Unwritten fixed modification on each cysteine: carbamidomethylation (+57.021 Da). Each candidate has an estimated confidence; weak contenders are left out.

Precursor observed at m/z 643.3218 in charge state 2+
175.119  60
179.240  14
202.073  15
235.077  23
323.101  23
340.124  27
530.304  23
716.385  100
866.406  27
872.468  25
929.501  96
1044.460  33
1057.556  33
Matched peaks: 175.119 is y1, 530.304 is y4, 716.385 is y5, 872.468 is y7, 929.501 is y8, 1057.556 is y9, 340.124 is b3-NH3
Ranking: {"NNQGGVWVQQR": "secure, 99%"}
Monoisotopic mass: 1284.6323 Da; Matched intensity: 73%; Cleavages seen: 6 of 10; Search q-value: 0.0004; Protein: Delta-aminolevulinic acid dehydratase (THAPSDRAFT_270280, B8C2D0); Location: 66-76; Precursor neutral mass: 1284.629 Da

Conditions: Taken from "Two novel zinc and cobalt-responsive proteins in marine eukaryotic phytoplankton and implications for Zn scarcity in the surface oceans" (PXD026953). The proteins had been digested by trypsin. Data acquired on Q Exactive.